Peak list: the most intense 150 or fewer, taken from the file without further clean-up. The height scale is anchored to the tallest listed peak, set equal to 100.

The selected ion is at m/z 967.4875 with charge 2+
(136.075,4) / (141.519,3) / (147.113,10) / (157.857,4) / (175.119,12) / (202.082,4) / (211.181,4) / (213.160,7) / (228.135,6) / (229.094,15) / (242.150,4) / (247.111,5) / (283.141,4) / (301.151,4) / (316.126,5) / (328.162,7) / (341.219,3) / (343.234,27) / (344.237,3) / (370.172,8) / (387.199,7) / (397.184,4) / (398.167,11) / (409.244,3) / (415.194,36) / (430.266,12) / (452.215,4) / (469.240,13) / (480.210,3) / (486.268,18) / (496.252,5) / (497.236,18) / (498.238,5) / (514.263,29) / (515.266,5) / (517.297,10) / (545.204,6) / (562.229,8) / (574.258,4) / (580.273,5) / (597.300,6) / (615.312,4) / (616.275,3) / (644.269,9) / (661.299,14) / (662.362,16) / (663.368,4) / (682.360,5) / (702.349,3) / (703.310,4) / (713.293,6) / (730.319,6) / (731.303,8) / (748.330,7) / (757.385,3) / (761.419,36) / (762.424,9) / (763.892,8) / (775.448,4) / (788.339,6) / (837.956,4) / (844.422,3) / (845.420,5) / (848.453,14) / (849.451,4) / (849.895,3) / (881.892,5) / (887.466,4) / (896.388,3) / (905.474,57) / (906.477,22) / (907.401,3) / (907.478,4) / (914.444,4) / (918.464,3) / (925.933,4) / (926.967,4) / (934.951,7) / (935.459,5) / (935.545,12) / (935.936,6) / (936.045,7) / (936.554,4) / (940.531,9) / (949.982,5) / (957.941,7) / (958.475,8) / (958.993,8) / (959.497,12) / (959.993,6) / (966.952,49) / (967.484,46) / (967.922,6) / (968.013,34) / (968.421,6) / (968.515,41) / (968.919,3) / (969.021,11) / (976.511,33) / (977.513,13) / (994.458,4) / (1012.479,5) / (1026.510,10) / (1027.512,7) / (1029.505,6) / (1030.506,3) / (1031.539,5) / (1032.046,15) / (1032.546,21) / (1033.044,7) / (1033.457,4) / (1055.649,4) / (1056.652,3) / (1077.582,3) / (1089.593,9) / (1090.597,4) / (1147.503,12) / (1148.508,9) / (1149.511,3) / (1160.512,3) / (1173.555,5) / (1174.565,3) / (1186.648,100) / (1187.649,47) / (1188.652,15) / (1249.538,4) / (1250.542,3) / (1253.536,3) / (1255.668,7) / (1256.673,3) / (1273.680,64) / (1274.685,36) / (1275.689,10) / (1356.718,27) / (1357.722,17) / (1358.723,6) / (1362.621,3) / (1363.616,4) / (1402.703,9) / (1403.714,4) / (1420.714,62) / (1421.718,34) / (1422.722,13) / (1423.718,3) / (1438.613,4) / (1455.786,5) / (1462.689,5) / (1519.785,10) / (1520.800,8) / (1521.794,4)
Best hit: VSNNVM[+15.9949]SPLAGSPFSSPVK 99%
Modifications: oxidation on M6
Matched intensity: 65%
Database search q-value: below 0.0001
Taxon: Drosophila melanogaster
Order not shown by the fragments: V1-N3, P13-F14, P17-V18
Annotated peaks:
147.113,y1
343.234,y3
430.266,y4
517.297,y5
761.419,y7
848.453,y8
905.474,y9
976.511,y10
1089.593,y11
1186.648,y12
1273.680,y13
1420.714,y14
1519.785,y15
301.151,b3
415.194,b4
514.263,b5
661.299,b6
748.330,b7
958.475,b9
1029.505,b10
1173.555,b12
887.466,y9-H2O
1255.668,y13-H2O
1356.718,y14-CH4SO
1402.703,y14-H2O
702.349,y14-NH3 2+
1455.786,y15-CH4SO
283.141,b3-H2O
397.184,b4-H2O
398.167,b4-NH3
496.252,b5-H2O
497.236,b5-NH3
597.300,b6-CH4SO
644.269,b6-NH3
730.319,b7-H2O
731.303,b7-NH3
1012.479,b10-NH3
387.199,a4
486.268,a5
967.484,precursor 2+
202.082,internal SN
229.094,internal NN
242.150,internal LAG
247.111,internal VM[+15.9949]
316.126,internal SNN
328.162,internal NNV
615.312,internal PFSSPV
344.237,y3 isotope
498.238,b5-NH3 isotope
515.266,b5 isotope
762.424,y7 isotope
849.451,y8 isotope
906.477,y9 isotope
907.478,y9 2nd isotope
977.513,y10 isotope
1030.506,b10 isotope
1090.597,y11 isotope
1174.565,b12 isotope
1187.649,y12 isotope
1188.652,y12 2nd isotope
1256.673,y13-H2O isotope
1274.685,y13 isotope
1275.689,y13 2nd isotope
1357.722,y14-CH4SO isotope
1358.723,y14-CH4SO 2nd isotope
1403.714,y14-H2O isotope
1421.718,y14 isotope
1422.722,y14 2nd isotope
1423.718,y14 3rd isotope
1520.800,y15 isotope
1521.794,y15 2nd isotope

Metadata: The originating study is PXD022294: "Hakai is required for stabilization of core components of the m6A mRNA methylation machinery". Taxon: Drosophila melanogaster. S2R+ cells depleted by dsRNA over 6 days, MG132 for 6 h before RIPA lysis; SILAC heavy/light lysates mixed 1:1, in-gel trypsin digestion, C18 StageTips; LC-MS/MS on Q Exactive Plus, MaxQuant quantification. Enzyme used for proteolysis: trypsin. Precursors were fragmented using HCD; instrument: Q Exactive Plus.